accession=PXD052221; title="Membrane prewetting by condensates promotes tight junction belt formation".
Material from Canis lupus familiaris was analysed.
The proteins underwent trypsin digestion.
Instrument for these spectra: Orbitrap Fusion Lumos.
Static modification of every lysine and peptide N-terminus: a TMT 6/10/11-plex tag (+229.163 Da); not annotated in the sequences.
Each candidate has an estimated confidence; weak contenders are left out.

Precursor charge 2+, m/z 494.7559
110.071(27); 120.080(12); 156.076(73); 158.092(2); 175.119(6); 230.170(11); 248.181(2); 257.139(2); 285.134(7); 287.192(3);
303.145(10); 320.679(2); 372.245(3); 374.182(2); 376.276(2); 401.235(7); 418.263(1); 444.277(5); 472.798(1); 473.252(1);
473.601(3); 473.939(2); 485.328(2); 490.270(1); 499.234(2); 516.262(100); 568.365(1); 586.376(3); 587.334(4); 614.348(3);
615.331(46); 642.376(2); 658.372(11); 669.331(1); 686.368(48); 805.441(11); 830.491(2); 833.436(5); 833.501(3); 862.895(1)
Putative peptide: GNDVAFH
Confidence: high, 99%
PTMs: only the fixed ones
Elemental formula: C41[13C]4H66N11[15N]O13
Error: -0.4 ppm
Matched intensity: 88%
Bonds covered: 6 of 6
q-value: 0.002
Precursor neutral mass: 987.497 Da
Specificity: one end was not made by the enzyme
Interpreted peaks: {"110.071": "H immonium", "120.080": "F immonium", "156.076": "y1", "230.170": "intact tag", "285.134": "y2-H2O", "287.192": "b1", "303.145": "y2", "374.182": "y3", "401.235": "b2", "473.252": "y4", "499.234": "b3-NH3", "516.262": "b3", "587.334": "a4", "615.331": "b4", "658.372": "a5", "686.368": "b5", "805.441": "a6", "833.436": "b6"}